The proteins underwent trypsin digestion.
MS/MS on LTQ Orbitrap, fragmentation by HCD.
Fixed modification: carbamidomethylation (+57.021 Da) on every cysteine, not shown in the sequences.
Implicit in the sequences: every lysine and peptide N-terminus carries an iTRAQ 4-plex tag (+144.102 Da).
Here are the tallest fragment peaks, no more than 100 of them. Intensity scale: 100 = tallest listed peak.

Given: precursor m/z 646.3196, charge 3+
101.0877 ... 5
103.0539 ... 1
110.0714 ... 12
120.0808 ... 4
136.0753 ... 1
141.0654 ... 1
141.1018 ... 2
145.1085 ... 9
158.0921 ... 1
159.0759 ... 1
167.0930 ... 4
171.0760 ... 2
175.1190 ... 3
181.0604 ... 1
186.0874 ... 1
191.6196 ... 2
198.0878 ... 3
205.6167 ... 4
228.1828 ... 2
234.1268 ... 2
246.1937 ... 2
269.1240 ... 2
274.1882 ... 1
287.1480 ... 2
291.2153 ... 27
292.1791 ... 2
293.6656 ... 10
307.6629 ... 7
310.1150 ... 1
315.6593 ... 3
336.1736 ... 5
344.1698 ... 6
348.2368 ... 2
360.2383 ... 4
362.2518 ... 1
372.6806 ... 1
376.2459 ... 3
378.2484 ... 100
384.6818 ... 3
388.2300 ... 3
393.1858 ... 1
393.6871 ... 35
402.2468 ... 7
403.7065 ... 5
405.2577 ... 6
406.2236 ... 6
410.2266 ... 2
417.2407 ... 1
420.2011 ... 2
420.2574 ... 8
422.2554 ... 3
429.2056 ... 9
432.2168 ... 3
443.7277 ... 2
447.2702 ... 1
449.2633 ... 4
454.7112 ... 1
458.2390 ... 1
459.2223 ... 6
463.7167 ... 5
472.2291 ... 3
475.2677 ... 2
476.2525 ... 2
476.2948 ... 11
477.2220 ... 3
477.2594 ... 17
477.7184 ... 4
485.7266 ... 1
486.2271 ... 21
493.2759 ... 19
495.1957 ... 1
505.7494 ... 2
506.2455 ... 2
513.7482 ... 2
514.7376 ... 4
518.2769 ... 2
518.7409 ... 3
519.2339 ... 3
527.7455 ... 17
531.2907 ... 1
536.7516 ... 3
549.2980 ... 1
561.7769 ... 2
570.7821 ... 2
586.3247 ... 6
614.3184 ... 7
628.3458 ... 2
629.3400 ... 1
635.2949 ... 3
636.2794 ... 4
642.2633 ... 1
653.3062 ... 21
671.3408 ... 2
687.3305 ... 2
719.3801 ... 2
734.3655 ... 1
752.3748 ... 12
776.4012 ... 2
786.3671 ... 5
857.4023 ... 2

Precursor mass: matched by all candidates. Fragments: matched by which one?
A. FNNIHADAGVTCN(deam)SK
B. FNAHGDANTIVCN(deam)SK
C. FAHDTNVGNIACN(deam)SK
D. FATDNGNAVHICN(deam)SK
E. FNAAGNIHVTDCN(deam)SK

Candidate B. b and y ions with a match: 6 for A, 18 for B, 5 for C, 5 for D and 7 for E.

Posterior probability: 99%
Fragment assignments: 291.22 -> y1, 378.25 -> y2, 493.28 -> y3, 653.31 -> y4, 752.37 -> y5, 292.18 -> b1, 406.22 -> b2, 477.26 -> b3, 614.32 -> b4, 307.66 -> b4++, 671.34 -> b5, 336.17 -> b5++, 786.37 -> b6, 393.69 -> b6++, 857.40 -> b7, 429.21 -> b7++, 486.23 -> b8++, 536.75 -> b9++, 274.19 -> y1-NH3, 360.24 -> y2-H2O, 475.27 -> y3-H2O, 476.25 -> y3-NH3, 635.29 -> y4-H2O, 636.28 -> y4-NH3, 734.37 -> y5-H2O, 384.68 -> b6-H2O++, 420.20 -> b7-H2O++, 477.22 -> b8-H2O++, 477.72 -> b8-NH3++, 527.75 -> b9-H2O++, 449.26 -> a3, 586.32 -> a4, 158.09 -> internal-NA-CO, 186.09 -> internal-NA, 310.12 -> internal-HGD, 110.07 -> imm(H), 120.08 -> imm(F), 145.11 -> intact tag